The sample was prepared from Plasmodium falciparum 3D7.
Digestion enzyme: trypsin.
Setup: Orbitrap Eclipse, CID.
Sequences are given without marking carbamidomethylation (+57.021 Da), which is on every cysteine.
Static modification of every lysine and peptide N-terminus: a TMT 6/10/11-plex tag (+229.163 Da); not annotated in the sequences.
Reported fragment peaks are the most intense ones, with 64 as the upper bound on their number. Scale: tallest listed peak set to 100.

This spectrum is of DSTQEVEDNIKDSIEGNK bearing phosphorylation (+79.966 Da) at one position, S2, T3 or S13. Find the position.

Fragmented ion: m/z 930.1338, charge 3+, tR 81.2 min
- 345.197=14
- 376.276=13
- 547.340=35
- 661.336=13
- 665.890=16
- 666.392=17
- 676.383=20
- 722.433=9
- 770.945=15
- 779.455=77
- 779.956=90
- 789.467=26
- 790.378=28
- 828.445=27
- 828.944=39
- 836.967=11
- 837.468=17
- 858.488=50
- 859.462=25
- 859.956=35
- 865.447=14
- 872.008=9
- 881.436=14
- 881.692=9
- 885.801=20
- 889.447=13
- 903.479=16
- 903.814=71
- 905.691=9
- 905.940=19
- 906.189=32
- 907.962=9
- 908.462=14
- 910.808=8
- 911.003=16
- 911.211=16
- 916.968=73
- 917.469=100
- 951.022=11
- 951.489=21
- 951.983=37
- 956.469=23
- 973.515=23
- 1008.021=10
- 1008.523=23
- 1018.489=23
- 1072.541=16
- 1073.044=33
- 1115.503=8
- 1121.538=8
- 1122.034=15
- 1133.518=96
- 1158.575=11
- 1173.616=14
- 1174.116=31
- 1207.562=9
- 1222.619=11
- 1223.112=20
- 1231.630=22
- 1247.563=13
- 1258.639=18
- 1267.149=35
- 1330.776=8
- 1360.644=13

DSTQEVEDNIKDS[Phospho]IEGNK, with S13 as the site. S13 fits b5+ at 790.378, b12++ at 916.968 and b8+ at 1133.518; the alternative, T3, fails to. Ion(s) b5+ at 790.378, b12++ at 916.968 and b8+ at 1133.518: match for S13, no match for S2.

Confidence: 99%
What each peak is: y1+ +K (376.276), y3+ +GN (547.340), y4+ +E (676.383), y5+ +I (789.467), y6+ +S[Phospho] (956.469), y10++ (828.445), b1+ +D (345.197), b4+ +STQ (661.336), b5+ +E (790.378), b6+ +V (889.447), b7+ +E (1018.489), b8+ +D (1133.518), b9+ +N (1247.563), b10+ +I (1360.644), b11++ +K (859.462), b12++ +D (916.968), b15++ +S[Phospho]IE (1121.538), y6-H3PO4+ (858.488), y7-H3PO4+ (973.515), y8-H3PO4+ (1330.776), y8-H3PO4++ (665.890), y9-H3PO4++ (722.433), y10-H3PO4++ (779.455), y11-H3PO4++ (836.967), y13-H3PO4++ (951.022), y17-H3PO4++ (1173.616), b8-H2O+ (1115.503), b12-H2O++ (907.962), b12-NH3++ (908.462), b14-H3PO4++ (1008.021), b15-H3PO4++ (1072.541), y8-H3PO4++ iso1 (666.392), y10-H3PO4++ iso1 (779.956), y10++ iso1 (828.944), y11-H3PO4++ iso1 (837.468), b11++ iso1 (859.956), b12++ iso1 (917.469), b14-H3PO4++ iso1 (1008.523), b15-H3PO4++ iso1 (1073.044), b15++ iso1 (1122.034), y17-H3PO4++ iso1 (1174.116)